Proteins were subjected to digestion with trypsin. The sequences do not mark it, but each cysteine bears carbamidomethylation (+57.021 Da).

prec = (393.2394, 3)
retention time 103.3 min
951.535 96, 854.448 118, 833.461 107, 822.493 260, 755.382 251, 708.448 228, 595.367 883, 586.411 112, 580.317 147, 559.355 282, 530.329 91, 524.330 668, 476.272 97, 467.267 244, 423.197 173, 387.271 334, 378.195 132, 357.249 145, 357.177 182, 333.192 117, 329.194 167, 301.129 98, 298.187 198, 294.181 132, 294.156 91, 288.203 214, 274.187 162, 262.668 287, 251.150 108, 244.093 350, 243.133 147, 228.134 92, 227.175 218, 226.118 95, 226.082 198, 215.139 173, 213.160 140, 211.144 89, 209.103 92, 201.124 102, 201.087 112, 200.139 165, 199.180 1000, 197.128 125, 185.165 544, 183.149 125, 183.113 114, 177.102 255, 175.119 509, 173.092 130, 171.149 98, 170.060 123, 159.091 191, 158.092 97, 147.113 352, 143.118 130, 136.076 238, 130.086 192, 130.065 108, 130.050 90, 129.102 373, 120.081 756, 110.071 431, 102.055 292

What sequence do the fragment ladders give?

The precursor ion at m/z 393.2394 carries charge 3+, so its neutral mass is 1176.696 Da.

y series, read from the C-terminus, starting from water plus a proton (19.018):
y1 175.119: +156.101 = R
y2 274.187: +99.068 = V
y3 387.271: +113.084 = L/I
y4 524.330: +137.059 = H
y5 595.367: +71.037 = A
y6 708.448: +113.081 = L/I
y7 822.493: +114.045 = N
y8 951.535: +129.042 = E
Between the last y ion and the whole peptide (MH+): 226.17 = perhaps L/I + L/I

Together the steps give [226.17]ENLAHLVR, with each open stretch written as its mass. Mass does not tell L from I, so L stands for either.

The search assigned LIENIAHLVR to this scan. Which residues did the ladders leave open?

226.17: LI, 226.168 by calculation
The peptide's calculated mass is 1176.698 Da.

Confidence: 99%
Ions assigned:
175.119,y1
274.187,y2
387.271,y3
524.330,y4
262.668,y4++
595.367,y5
298.187,y5++
708.448,y6
822.493,y7
951.535,y8
476.272,y8++
227.175,b2
158.092,y1-NH3
467.267,y8-H2O++
199.180,a2
357.177,internal IEN
102.055,imm. E
110.071,imm. H